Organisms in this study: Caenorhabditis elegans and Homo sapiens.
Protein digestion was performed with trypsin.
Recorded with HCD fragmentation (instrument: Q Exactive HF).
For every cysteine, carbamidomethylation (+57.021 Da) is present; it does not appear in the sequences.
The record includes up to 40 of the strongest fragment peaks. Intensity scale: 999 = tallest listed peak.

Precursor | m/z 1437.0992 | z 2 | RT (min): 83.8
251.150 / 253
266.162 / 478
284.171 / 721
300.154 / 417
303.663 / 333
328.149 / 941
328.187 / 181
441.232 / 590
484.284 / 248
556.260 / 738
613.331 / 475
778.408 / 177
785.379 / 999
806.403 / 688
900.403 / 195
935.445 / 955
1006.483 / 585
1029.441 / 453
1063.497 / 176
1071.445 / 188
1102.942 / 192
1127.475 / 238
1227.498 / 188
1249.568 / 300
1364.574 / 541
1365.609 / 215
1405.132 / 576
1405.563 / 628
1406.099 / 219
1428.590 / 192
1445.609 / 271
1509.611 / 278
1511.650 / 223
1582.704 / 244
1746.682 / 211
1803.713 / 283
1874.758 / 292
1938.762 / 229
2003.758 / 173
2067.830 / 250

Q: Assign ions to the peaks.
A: internal LH at 251.15, y2-H2O at 266.16, y2 at 284.17, a3 at 300.15, b3 at 328.15, internal DVL at 328.19, b4 at 441.23, y4 at 484.28, b5 at 556.26, y5 at 613.33, a7 at 778.41, y7 at 785.38, b7 at 806.40, y8 at 900.40, b8 at 935.45, b9 at 1006.48, y9 at 1029.44, b10 at 1063.50, y20²⁺ at 1102.94, b12 at 1249.57, b13 at 1364.57, precursor-NH3²⁺ at 1428.59, y13-CH4SO at 1445.61, y13 at 1509.61, b14 at 1511.65, b15 at 1582.70, y18-CH4SO at 1874.76, y18 at 1938.76, y19 at 2067.83

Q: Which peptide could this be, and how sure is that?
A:
1) [Acetyl]-ADVLDLHEAGGEDFAM[Oxidation]DEDGDESIHK - 0.99